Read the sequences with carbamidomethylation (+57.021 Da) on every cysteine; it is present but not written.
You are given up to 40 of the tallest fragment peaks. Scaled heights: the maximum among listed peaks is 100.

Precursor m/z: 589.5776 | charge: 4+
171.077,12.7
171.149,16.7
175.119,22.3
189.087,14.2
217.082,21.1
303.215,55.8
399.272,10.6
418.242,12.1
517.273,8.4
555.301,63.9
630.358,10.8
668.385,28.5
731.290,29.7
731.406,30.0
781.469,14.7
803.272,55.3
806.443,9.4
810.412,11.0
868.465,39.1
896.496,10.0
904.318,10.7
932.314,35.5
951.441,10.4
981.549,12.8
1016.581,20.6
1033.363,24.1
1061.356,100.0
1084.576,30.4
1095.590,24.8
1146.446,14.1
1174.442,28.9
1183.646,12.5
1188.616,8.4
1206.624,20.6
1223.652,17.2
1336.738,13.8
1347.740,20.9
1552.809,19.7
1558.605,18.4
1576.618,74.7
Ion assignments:
y7 806.443
y9 1016.581
y12 1347.740
b17-H2O(2+) 868.465
a2 171.149
Leading candidate: VVGVSSHTIQPPHPIFGDINIK (0.60)
Probable co-eluting peptide: TDSEIQNLHTLLNDR (3+, m/z 590.30): y1 175.119, b2 217.082, y4 517.273, y5 630.358, y6 731.406, y8 981.549, y9 1095.590, y10 1223.652, y11 1336.738, y13 1552.809

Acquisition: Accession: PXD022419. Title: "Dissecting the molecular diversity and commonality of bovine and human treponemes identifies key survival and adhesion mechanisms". Sample details: organism: Treponema phagedenis; material: cell pellet. Digestion was done with trypsin. Acquisition was done on Q Exactive.